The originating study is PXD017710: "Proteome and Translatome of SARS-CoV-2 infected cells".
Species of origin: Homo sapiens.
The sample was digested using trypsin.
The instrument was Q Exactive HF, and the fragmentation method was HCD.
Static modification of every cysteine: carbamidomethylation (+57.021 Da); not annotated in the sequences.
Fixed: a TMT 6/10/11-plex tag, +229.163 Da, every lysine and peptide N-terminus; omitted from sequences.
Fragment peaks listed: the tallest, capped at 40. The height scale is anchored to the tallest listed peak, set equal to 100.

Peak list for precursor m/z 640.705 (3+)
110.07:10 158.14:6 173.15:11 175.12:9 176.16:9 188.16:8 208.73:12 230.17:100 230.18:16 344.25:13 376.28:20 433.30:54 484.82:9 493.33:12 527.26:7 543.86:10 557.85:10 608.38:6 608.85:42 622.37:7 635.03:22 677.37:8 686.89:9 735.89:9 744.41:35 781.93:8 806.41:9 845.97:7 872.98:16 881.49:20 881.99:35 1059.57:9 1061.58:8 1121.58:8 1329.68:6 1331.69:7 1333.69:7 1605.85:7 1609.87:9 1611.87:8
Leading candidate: RKLEEEEDGK
P(correct): 0.99
Modified residues: only the fixed ones
Calculated mass: 1919.0932 Da
Backbone bonds with an ion: 6 of 9
Protein match: DNA topoisomerase 1 (TOP1, P11387)
Location: 163-172
Protein's organism: Homo sapiens
Precursor neutral mass: 1919.093 Da
Order not shown by the fragments: R1-E4
Assigned peaks: 376.28 = y1+ | 433.30 = y2+ | 677.37 = y4+ | 806.41 = y5+ | 493.33 = b4++ | 557.85 = b5++ | 622.37 = b6++ | 686.89 = b7++ | 744.41 = b8++ | 484.82 = b4-NH3++ | 735.89 = b8-NH3++ | 635.03 = precursor-NH3+++ | 230.17 = intact tag